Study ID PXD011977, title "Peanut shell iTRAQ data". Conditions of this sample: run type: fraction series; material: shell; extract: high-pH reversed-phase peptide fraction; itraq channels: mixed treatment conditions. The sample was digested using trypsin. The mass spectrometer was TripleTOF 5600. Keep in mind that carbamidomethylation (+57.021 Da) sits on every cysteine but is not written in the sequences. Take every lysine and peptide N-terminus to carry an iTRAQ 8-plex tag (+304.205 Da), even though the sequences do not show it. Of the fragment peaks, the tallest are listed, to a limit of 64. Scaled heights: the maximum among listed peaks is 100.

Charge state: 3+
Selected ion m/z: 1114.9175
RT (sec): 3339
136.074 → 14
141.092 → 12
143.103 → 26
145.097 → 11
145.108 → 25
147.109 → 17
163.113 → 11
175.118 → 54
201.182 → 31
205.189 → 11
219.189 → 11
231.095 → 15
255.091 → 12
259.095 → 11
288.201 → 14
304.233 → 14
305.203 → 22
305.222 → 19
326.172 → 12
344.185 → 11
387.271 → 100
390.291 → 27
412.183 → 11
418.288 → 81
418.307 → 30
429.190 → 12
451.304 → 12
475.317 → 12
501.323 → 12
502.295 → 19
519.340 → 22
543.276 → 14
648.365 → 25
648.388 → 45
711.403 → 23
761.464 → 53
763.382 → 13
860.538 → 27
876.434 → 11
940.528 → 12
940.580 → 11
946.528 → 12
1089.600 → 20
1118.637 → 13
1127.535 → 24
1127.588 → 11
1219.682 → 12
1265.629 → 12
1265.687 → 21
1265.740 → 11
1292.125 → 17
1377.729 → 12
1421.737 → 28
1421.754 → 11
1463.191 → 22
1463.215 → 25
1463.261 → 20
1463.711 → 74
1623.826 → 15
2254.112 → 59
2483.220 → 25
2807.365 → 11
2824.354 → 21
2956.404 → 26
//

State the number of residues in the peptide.
27 amino acid residues.

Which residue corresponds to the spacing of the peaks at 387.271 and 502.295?
They sit 115.024 apart, and that matches aspartate (D) (residue mass 115.027).

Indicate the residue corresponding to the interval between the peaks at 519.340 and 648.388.
With a residue mass of 129.043, glutamate (E) matches the gap of 129.048.

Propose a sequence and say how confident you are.
ITELVNDTLASEESDRFTALTTEDVLR (0.99)

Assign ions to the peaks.
y3 = 387.271 | b1 = 418.288 | y26^2+ 13C = 1463.711 | y20 = 2254.112 | y1 = 175.118 | b4 = 761.464 | b3 = 648.388 | b5 = 860.538 | b24 = 2956.404 | y22 = 2483.220 | y26^2+ = 1463.215 | y12^2+ = 711.403 | b2 = 519.340 | y25 = 2824.354 | y11 = 1265.687 | b7 = 1089.600 | y4 = 502.295 | y14 = 1623.826 | internal TE = 231.095 | y2 = 288.201 | y8 = 946.528 | y25-NH3 = 2807.365 | y12 = 1421.754

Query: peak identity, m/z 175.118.
The signal at m/z 175.118 corresponds to y1, namely the last residue (R), charge 1+.

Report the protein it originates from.
3'(2'),5'-bisphosphate nucleotidase (Ahy_B03g062042, A0A444ZSZ3), residues 158 to 184.